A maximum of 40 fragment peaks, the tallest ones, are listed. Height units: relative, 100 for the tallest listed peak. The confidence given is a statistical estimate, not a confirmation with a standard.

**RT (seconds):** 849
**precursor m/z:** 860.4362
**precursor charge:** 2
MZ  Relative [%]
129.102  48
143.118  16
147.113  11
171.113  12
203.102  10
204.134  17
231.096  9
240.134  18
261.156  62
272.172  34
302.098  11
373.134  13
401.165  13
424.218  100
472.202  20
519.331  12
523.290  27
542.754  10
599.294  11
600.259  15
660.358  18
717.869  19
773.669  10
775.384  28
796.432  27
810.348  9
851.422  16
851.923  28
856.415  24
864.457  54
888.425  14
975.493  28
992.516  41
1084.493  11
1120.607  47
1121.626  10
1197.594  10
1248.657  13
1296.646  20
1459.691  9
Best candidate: AVDDAQKQGGNIVYGGK 99%
Formula: C73H118N22O26
Theoretical neutral mass: 1718.8588 Da
Precursor mass error: -0.5 ppm
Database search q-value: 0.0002
Precursor neutral mass: 1718.858 Da
Order not shown by the fragments: A1-V2, G9-N11
Peak annotations:
m/z 129.102: y1-H2O
m/z 143.118: a2
m/z 147.113: y1
m/z 171.113: b2
m/z 204.134: y2
m/z 261.156: y3
m/z 302.098: internal DDA
m/z 401.165: b4
m/z 424.218: y4
m/z 472.202: b5
m/z 523.290: y5
m/z 542.754: b11++
m/z 599.294: b12++
m/z 600.259: b6
m/z 660.358: y13++
m/z 717.869: y14++
m/z 775.384: y15++
m/z 851.422: precursor-H2O++
m/z 851.923: precursor-NH3++
m/z 856.415: b8
m/z 864.457: y9
m/z 975.493: y10-NH3
m/z 992.516: y10
m/z 1084.493: b11
m/z 1120.607: y11
m/z 1197.594: b12
m/z 1248.657: y12
m/z 1296.646: b13

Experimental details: Peptides were generated by digestion with trypsin. Tandem mass spectra were obtained by HCD.